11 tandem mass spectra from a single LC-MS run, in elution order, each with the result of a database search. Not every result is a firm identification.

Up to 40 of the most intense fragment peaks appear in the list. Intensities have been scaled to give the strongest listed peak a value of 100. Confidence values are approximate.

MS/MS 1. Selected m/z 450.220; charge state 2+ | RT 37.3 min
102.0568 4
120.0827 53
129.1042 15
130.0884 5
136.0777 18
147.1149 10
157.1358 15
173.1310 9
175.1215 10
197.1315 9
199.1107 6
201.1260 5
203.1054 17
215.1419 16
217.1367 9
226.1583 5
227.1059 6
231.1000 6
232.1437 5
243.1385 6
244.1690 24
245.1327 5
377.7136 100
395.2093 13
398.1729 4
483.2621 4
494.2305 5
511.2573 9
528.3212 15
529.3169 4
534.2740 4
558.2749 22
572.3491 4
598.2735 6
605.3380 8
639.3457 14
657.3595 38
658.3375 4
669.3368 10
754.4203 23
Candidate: TEFM(ox)LDK (very likely, 90%)
Modified residues: oxidation on M4; Calculated monoisotopic mass: 898.4106 Da; Bonds covered: 2 of 6; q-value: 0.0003; Species: Brochothrix thermosphacta; Neutral mass: 898.425 Da
Explained peaks: 147.1149 y(1); 669.3368 y(5); 231.1000 b(2); 130.0884 y(1)-NH3; 203.1054 a(2); 120.0827 immonium F

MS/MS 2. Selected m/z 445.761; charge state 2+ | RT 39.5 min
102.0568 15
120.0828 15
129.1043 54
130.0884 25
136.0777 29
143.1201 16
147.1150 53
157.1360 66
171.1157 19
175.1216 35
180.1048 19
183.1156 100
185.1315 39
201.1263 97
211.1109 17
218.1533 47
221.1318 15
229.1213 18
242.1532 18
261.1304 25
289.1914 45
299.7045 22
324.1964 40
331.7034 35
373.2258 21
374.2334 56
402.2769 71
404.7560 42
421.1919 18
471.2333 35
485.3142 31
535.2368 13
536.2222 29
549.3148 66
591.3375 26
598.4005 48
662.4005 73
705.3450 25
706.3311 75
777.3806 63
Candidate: EVLM(ox)LAAK (near certain, 99%)
Modified residues: oxidation on M4; Calculated monoisotopic mass: 889.4943 Da; Bonds covered: 6 of 7; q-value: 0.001; Species: Brochothrix thermosphacta; Neutral mass: 889.507 Da
Explained peaks: 147.1150 y(1); 218.1533 y(2); 289.1914 y(3); 402.2769 y(4); 549.3148 y(5); 662.4005 y(6); 331.7034 y(6) 2+; 229.1213 b(2); 129.1043 y(1)-H2O; 130.0884 y(1)-NH3; 485.3142 y(5)-CH4SO; 598.4005 y(6)-CH4SO; 299.7045 y(6)-CH4SO 2+; 211.1109 b(2)-H2O; 324.1964 b(3)-H2O; 471.2333 b(4)-H2O; 102.0568 a(1); 201.1263 a(2); 157.1360 internal LA-CO; 185.1315 internal LA; 261.1304 internal LM(ox)

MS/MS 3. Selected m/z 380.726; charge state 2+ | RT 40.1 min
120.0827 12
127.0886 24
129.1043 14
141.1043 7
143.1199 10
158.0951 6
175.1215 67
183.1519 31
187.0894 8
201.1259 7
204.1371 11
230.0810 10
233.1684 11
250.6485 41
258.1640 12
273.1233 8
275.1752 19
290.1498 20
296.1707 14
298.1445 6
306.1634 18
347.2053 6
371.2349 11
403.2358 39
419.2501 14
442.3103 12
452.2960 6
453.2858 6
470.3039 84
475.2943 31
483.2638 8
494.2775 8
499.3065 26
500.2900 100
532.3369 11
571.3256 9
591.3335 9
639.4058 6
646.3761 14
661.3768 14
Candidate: VWSIAGK (very likely, 90%)
Modified residues: none; Calculated monoisotopic mass: 759.4279 Da; Bonds covered: 4 of 6; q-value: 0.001; Species: Brochothrix thermosphacta; Neutral mass: 759.437 Da
Explained peaks: 204.1371 y(2); 275.1752 y(3); 475.2943 y(5); 661.3768 y(6); 371.2349 y(4)-NH3; 258.1640 a(2)

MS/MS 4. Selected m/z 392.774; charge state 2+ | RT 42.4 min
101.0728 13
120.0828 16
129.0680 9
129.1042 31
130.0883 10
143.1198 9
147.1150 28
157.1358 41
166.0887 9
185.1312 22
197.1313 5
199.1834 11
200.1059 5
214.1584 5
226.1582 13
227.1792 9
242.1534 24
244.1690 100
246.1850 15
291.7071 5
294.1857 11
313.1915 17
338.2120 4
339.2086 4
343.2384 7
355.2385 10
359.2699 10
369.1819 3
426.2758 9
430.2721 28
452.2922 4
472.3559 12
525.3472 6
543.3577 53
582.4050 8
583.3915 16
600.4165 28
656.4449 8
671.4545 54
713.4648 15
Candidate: LAQLLVK (near certain, 99%)
Modified residues: none; Calculated monoisotopic mass: 783.5218 Da; Bonds covered: 6 of 6; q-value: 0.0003; Species: Brochothrix thermosphacta; Neutral mass: 783.533 Da
Explained peaks: 147.1150 y(1); 246.1850 y(2); 359.2699 y(3); 472.3559 y(4); 600.4165 y(5); 671.4545 y(6); 185.1312 b(2); 313.1915 b(3); 426.2758 b(4); 129.1042 y(1)-H2O; 130.0883 y(1)-NH3; 583.3915 y(5)-NH3; 157.1358 a(2); 355.2385 internal QLL; 101.0728 immonium Q

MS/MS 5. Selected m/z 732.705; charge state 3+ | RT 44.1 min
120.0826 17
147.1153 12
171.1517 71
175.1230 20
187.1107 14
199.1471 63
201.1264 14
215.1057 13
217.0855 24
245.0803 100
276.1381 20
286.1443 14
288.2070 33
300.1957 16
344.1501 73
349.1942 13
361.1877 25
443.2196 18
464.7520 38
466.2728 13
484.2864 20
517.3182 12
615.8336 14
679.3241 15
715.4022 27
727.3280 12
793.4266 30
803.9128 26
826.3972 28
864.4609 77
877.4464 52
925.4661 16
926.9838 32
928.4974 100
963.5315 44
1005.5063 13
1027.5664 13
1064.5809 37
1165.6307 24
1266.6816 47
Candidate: DEVVFGAENHAVPQADIQTR (very likely, 90%)
Modified residues: none; Calculated monoisotopic mass: 2195.0607 Da; Bonds covered: 8 of 19; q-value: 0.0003; Neutral mass: 2195.093 Da
Explained peaks: 175.1230 y(1); 517.3182 y(4); 928.4974 y(8); 464.7520 y(8) 2+; 1027.5664 y(9); 803.9128 y(15) 2+; 877.4464 y(16) 2+; 926.9838 y(17) 2+; 245.0803 b(2); 344.1501 b(3); 443.2196 b(4); 217.0855 a(2); 276.1381 internal FGA; 120.0826 immonium F
Probably co-isolated: VVTTTVATTEIMAK (2+), giving 147.1153 y(1); 199.1471 b(2); 300.1957 b(3); 349.1942 y(3); 793.4266 y(7); 864.4609 y(8); 963.5315 y(9); 1064.5809 y(10); 1165.6307 y(11); 1266.6816 y(12)

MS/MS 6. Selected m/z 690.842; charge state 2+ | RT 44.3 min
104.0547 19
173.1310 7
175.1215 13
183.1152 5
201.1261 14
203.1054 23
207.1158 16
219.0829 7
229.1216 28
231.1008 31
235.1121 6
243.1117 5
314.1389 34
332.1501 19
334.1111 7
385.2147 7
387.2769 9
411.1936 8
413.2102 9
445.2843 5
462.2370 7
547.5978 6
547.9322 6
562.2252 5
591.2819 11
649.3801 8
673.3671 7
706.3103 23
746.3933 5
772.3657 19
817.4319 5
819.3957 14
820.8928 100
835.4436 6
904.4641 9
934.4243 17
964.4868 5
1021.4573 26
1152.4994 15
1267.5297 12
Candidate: SFNQSAWDGLQK (very likely, 90%)
Modified residues: none; Calculated monoisotopic mass: 1379.6470 Da; Bonds covered: 5 of 11; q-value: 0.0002; Species: Brochothrix thermosphacta; Neutral mass: 1379.669 Da
Explained peaks: 445.2843 y(4); 746.3933 y(6); 817.4319 y(7); 904.4641 y(8); 235.1121 b(2); 207.1158 a(2)
Probably co-isolated: IDMSDIDEATDR (2+), giving 175.1215 y(1); 229.1216 b(2); 462.2370 y(4); 562.2252 b(5); 591.2819 y(5); 706.3103 y(6); 819.3957 y(7); 934.4243 y(8); 1021.4573 y(9); 1152.4994 y(10); 1267.5297 y(11)

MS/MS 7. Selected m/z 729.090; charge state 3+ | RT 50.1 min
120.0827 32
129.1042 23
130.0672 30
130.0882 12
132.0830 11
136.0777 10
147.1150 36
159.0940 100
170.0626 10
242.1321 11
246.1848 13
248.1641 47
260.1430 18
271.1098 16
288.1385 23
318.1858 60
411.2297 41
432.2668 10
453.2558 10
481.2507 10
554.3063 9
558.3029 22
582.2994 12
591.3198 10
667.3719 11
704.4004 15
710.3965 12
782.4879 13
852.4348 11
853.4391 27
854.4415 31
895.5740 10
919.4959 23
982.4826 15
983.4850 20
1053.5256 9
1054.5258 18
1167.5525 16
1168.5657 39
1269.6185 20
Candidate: KLVVGVDALQSGVSQLNTGATK (very likely, 90%)
Modified residues: none; Calculated monoisotopic mass: 2184.2114 Da; Bonds covered: 7 of 21; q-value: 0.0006; Neutral mass: 2184.248 Da
Explained peaks: 147.1150 y(1); 248.1641 y(2); 591.3198 y(6); 704.4004 y(7); 919.4959 y(9); 782.4879 b(8); 895.5740 b(9); 129.1042 y(1)-H2O; 130.0882 y(1)-NH3

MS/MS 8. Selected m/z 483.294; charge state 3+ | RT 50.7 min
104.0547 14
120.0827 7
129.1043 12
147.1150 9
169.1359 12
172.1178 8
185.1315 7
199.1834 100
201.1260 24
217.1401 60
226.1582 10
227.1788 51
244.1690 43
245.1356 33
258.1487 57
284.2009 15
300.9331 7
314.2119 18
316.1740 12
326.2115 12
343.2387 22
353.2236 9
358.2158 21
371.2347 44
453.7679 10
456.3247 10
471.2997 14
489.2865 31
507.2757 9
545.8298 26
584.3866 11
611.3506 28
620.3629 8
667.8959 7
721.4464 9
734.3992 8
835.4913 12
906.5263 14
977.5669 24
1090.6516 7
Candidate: ILMLAANHILNPK (near certain, 99%)
Modified residues: none; Calculated monoisotopic mass: 1446.8381 Da; Bonds covered: 12 of 12; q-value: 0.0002; Species: Brochothrix thermosphacta; Neutral mass: 1446.860 Da
Explained peaks: 147.1150 y(1); 244.1690 y(2); 584.3866 y(5); 721.4464 y(6); 835.4913 y(7); 906.5263 y(8); 453.7679 y(8) 2+; 611.3506 y(11) 2+; 667.8959 y(12) 2+; 227.1788 b(2); 358.2158 b(3); 471.2997 b(4); 977.5669 b(9); 489.2865 b(9) 2+; 1090.6516 b(10); 545.8298 b(10) 2+; 129.1043 y(1)-H2O; 226.1582 y(2)-H2O; 199.1834 a(2); 185.1315 internal LA; 217.1401 internal LM-CO; 245.1356 internal LM; 316.1740 internal MLA; 104.0547 immonium M

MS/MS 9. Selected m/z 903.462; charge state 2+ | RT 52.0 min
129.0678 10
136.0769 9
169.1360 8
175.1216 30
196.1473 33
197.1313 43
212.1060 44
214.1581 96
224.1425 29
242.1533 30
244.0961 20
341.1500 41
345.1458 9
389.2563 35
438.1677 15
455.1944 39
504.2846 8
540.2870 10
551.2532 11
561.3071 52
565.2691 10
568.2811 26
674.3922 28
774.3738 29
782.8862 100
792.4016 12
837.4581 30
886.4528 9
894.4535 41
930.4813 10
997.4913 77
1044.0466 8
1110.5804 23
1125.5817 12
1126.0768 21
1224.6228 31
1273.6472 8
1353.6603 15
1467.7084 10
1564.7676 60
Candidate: QLPNENIC(cam)YLGDTLR (near certain, 99%)
Modified residues: carbamidomethylation on C8; Calculated monoisotopic mass: 1804.8778 Da; Bonds covered: 12 of 14; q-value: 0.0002; Neutral mass: 1804.909 Da
Explained peaks: 175.1216 y(1); 389.2563 y(3); 504.2846 y(4); 561.3071 y(5); 674.3922 y(6); 837.4581 y(7); 997.4913 y(8); 1110.5804 y(9); 1224.6228 y(10); 1353.6603 y(11); 1467.7084 y(12); 1564.7676 y(13); 782.8862 y(13) 2+; 242.1533 b(2); 774.3738 y(13)-NH3 2+; 224.1425 b(2)-H2O; 565.2691 b(5)-NH3; 792.4016 b(7)-NH3; 214.1581 a(2); 894.4535 precursor-H2O 2+; 212.1060 internal PN; 244.0961 internal NE; 341.1500 internal PNE; 455.1944 internal PNEN; 568.2811 internal PNENI; 136.0769 immonium Y

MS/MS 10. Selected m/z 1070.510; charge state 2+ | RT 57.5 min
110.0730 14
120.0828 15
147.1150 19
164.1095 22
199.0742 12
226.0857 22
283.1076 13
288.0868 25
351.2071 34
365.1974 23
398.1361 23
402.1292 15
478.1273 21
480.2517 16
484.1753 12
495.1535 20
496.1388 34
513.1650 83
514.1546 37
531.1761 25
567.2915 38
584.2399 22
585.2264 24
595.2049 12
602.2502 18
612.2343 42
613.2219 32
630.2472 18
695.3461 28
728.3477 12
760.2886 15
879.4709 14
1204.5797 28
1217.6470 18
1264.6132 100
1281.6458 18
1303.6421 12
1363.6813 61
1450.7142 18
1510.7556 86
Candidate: NLHFESMPQFTPELFM(ox)R (toss-up, 55%) or NLHFESM(ox)PQFTPELFMR (long shot, 5%) or none of these (toss-up, 40%)
Neutral mass: 2139.005 Da
Explained peaks, taking the likeliest candidate: 1281.6458 y(10); 365.1974 b(3); 728.3477 b(6); 1264.6132 y(10)-NH3; 110.0730 immonium H; 120.0828 immonium F

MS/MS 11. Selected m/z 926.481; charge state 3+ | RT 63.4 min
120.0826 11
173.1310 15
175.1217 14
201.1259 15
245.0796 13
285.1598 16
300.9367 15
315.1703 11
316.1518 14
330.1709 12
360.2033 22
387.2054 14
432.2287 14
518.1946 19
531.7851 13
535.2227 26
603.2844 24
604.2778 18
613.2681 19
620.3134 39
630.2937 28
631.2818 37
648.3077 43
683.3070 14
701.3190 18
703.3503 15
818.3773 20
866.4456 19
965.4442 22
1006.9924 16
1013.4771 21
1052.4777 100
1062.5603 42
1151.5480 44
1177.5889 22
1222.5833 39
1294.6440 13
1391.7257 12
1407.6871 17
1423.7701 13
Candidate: LGVQAEWDNPYITLDPVFESNEIK (toss-up, 60%) or none of these (toss-up, 40%)
Neutral mass: 2776.421 Da
Explained peaks: 866.4456 y(7); 1062.5603 y(9); 531.7851 y(9) 2+; 1177.5889 y(10); 1391.7257 y(12); 1013.4771 b(9); 120.0826 immonium F
Probably co-isolated: SLDEGQAVSFDVEDGQR (2+), giving 175.1217 y(1); 201.1259 b(2); 316.1518 b(3); 360.2033 y(3); 604.2778 y(5); 701.3190 b(7); 703.3503 y(6); 818.3773 y(7); 965.4442 y(8); 1052.4777 y(9); 1151.5480 y(10); 1222.5833 y(11)

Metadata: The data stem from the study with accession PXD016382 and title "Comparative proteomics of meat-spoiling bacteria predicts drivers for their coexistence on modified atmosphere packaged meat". Sample conditions: material: bacterial cells; medium: meat simulation medium; time: exponential growth phase. The protein sample was treated with trypsin for digestion. Recorded with HCD fragmentation (instrument: Q Exactive HF-X).